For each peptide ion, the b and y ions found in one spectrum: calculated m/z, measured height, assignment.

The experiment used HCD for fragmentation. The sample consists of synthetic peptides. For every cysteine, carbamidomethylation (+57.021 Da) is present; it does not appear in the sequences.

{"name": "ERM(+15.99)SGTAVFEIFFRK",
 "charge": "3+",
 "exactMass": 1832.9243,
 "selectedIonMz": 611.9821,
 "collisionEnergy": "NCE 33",
 "mass": [147.113, 286.151, 299.179, 303.214, 339.647, 355.721, 375.166, 420.242, 424.700, 450.282, 493.777, 498.234, 543.311, 562.756, 577.240, 578.829, 597.351, 678.288, 710.435, 749.325, 839.477, 844.417, 848.393, 986.546, 995.461, 1085.614, 1124.504, 1156.651, 1237.588],
 "intensity": [9, 2, 7, 8, 6, 15, 18, 8, 15, 31, 35, 5, 6, 3, 4, 2, 97, 20, 81, 100, 72, 2, 74, 71, 12, 7, 14, 2, 1],
 "assignment": ["y1", "b2", "y4(2+)", "y2", "b6(2+)", "y5(2+)", "b7(2+)", "y6(2+)", "b8(2+)", "y3", "y7(2+)", "b9(2+)", "y8(2+)", "b10(2+)", "b5", "y9(2+)", "y4", "b6", "y5", "b7", "y6", "b14(2+)", "b8", "y7", "b9", "y8", "b10", "y9", "b11"]}

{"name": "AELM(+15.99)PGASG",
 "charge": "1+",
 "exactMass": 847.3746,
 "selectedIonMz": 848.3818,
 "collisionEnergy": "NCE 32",
 "mass": [163.071, 201.087, 234.108, 291.130, 314.171, 388.183, 461.206, 535.218, 615.281, 686.318, 773.350],
 "intensity": [2, 9, 3, 2, 29, 100, 12, 5, 2, 4, 2],
 "assignment": ["y2", "b2", "y3", "y4", "b3", "y5", "b4", "y6", "b6", "b7", "b8"]}

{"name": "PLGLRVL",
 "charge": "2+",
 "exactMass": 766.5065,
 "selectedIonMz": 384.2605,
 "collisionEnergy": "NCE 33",
 "mass": [211.144, 231.170, 268.166, 269.179, 387.271, 500.355, 537.351, 557.377, 670.461],
 "intensity": [4, 1, 2, 2, 2, 3, 1, 100, 86],
 "assignment": ["b2", "y2", "b3", "b5(2+)", "y3", "y4", "b5", "y5", "y6"]}

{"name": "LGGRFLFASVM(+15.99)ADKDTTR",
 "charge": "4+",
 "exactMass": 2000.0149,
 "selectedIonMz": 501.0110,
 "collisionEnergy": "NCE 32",
 "mass": [171.113, 175.119, 266.156, 276.167, 310.672, 322.698, 368.185, 377.214, 384.235, 396.232, 403.704, 477.221, 492.241, 526.756, 531.304, 570.272, 605.790, 610.977, 620.336, 629.984, 644.388, 679.324, 735.363, 791.456, 806.400, 862.493, 953.436],
 "intensity": [6, 11, 2, 2, 7, 3, 4, 18, 4, 2, 8, 30, 14, 16, 16, 37, 36, 15, 13, 100, 21, 11, 10, 6, 16, 2, 8],
 "assignment": ["b2", "y1", "b5(2+)", "y2", "y5(2+)", "b6(2+)", "y6(2+)", "y3", "b4", "b7(2+)", "y7(2+)", "y8(2+)", "y4", "y9(2+)", "b5", "y10(2+)", "y11(2+)", "y16(3+)", "y5", "y17(3+)", "b6", "y12(2+)", "y6", "b7", "y7", "b8", "y8"]}

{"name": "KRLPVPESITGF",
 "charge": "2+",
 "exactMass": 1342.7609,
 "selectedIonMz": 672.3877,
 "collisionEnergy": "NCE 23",
 "mass": [166.086, 223.108, 285.203, 324.155, 398.287, 437.239, 454.272, 510.814, 524.271, 561.338, 589.848, 594.409, 691.461, 750.367, 820.504, 907.536, 946.488, 1020.620, 1059.572, 1121.668, 1178.689, 1215.673],
 "intensity": [18, 12, 4, 36, 6, 3, 13, 45, 8, 100, 74, 98, 3, 81, 14, 7, 5, 50, 4, 6, 4, 7],
 "assignment": ["y1", "y2", "b2", "y3", "b3", "y4", "b8(2+)", "b9(2+)", "y5", "b10(2+)", "b11(2+)", "b5", "b6", "y7", "b7", "b8", "y9", "b9", "y10", "b10", "b11", "y11"]}

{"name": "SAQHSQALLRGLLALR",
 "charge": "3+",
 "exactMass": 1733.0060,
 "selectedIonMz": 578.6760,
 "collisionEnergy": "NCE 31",
 "mass": [159.076, 175.119, 287.135, 399.769, 424.194, 456.311, 472.324, 511.226, 512.853, 546.799, 548.372, 612.401, 631.852, 642.430, 655.917, 688.394, 710.322, 723.912, 724.446, 780.454, 788.476],
 "intensity": [11, 8, 4, 2, 7, 2, 2, 4, 3, 3, 8, 20, 3, 5, 89, 4, 3, 6, 100, 7, 24],
 "assignment": ["b2", "y1", "b3", "y7(2+)", "b4", "y8(2+)", "y4", "b5", "y9(2+)", "b10(2+)", "y10(2+)", "y11(2+)", "b12(2+)", "y6", "y12(2+)", "b13(2+)", "b7", "b14(2+)", "y13(2+)", "b15(2+)", "y14(2+)"]}

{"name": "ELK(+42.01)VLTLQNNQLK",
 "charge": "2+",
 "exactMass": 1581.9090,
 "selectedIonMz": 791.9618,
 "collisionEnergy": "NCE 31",
 "mass": [147.113, 243.134, 260.197, 388.255, 413.239, 502.298, 512.308, 616.341, 625.392, 670.898, 744.400, 857.484, 958.532, 1071.616, 1170.684, 1340.790],
 "intensity": [4, 3, 4, 4, 77, 11, 13, 22, 3, 3, 29, 34, 82, 100, 59, 6],
 "assignment": ["y1", "b2", "y2", "y3", "b3", "y4", "b4", "y5", "b5", "y11(2+)", "y6", "y7", "y8", "y9", "y10", "y11"]}

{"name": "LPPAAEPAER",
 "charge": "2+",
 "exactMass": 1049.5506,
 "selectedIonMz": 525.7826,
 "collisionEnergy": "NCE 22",
 "mass": [211.144, 308.197, 379.234, 420.714, 450.271, 469.241, 472.251, 579.314, 601.294, 672.331, 743.368, 840.421],
 "intensity": [45, 2, 3, 32, 3, 100, 5, 3, 3, 4, 3, 87],
 "assignment": ["b2", "b3", "b4", "y8(2+)", "b5", "y9(2+)", "y4", "b6", "y5", "y6", "y7", "y8"]}

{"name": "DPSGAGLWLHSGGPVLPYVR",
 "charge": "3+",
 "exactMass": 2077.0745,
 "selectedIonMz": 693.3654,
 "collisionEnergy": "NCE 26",
 "mass": [175.119, 213.087, 267.655, 300.119, 357.140, 422.258, 428.178, 450.769, 485.199, 517.756, 534.303, 561.272, 589.783, 591.325, 598.283, 618.294, 647.388, 647.867, 716.354, 740.907, 746.456, 772.896, 784.362, 797.449, 825.959, 843.509, 861.478, 889.989, 897.446, 900.530, 933.505, 957.552, 1044.584, 1181.643, 1235.580, 1294.727],
 "intensity": [9, 40, 4, 33, 14, 3, 31, 2, 10, 4, 58, 8, 3, 38, 11, 8, 18, 12, 4, 42, 3, 3, 8, 14, 99, 15, 38, 100, 12, 9, 99, 26, 40, 20, 3, 4],
 "assignment": ["y1", "b2", "y4(2+)", "b3", "b4", "y7(2+)", "b5", "y8(2+)", "b6", "b10(2+)", "y4", "b11(2+)", "b12(2+)", "y11(2+)", "b7", "b13(2+)", "y5", "y12(2+)", "b15(2+)", "y13(2+)", "y6", "b16(2+)", "b8", "y14(2+)", "y15(2+)", "y7", "y16(2+)", "y17(2+)", "b9", "y8", "y18(2+)", "y9", "y10", "y11", "b13", "y12"]}

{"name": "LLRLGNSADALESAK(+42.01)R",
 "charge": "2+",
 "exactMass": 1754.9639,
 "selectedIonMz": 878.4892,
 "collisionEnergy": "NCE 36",
 "mass": [175.119, 227.175, 383.277, 416.262, 503.294, 816.457, 931.484, 940.521, 1002.521, 1011.558, 1089.553, 1124.642, 1203.596, 1253.685, 1260.618, 1373.702, 1411.754, 1581.859],
 "intensity": [59, 8, 19, 8, 42, 97, 23, 100, 10, 26, 22, 12, 8, 30, 39, 46, 9, 7],
 "assignment": ["y1", "b2", "b3", "y3", "y4", "y7", "y8", "b9", "y9", "b10", "y10", "b11", "y11", "b12", "y12", "y13", "b14", "b15"]}

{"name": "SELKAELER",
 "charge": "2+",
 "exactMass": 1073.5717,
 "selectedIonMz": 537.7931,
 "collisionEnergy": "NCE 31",
 "mass": [175.119, 217.082, 304.162, 330.166, 373.214, 417.246, 429.756, 494.277, 617.325, 745.420, 858.504],
 "intensity": [2, 87, 1, 30, 15, 3, 53, 8, 10, 100, 61],
 "assignment": ["y1", "b2", "y2", "b3", "y6(2+)", "y3", "y7(2+)", "y8(2+)", "y5", "y6", "y7"]}

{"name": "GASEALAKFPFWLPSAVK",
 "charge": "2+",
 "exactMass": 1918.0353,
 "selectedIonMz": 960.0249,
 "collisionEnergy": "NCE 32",
 "mass": [129.066, 147.113, 216.098, 246.181, 317.218, 345.140, 404.250, 416.178, 501.303, 529.262, 600.299, 614.387, 653.335, 728.394, 800.466, 875.462, 931.514, 947.535, 1044.588, 1119.583, 1191.656, 1305.663, 1319.751, 1390.788, 1418.747, 1503.872],
 "intensity": [2, 19, 5, 10, 10, 5, 7, 29, 100, 17, 21, 21, 5, 5, 12, 43, 7, 7, 69, 10, 45, 10, 29, 29, 21, 10],
 "assignment": ["b2", "y1", "b3", "y2", "y3", "b4", "y4", "b5", "y5", "b6", "b7", "y6", "b12(2+)", "b8", "y7", "b9", "y17(2+)", "y8", "y9", "b11", "y10", "b12", "y11", "y12", "b13", "y13"]}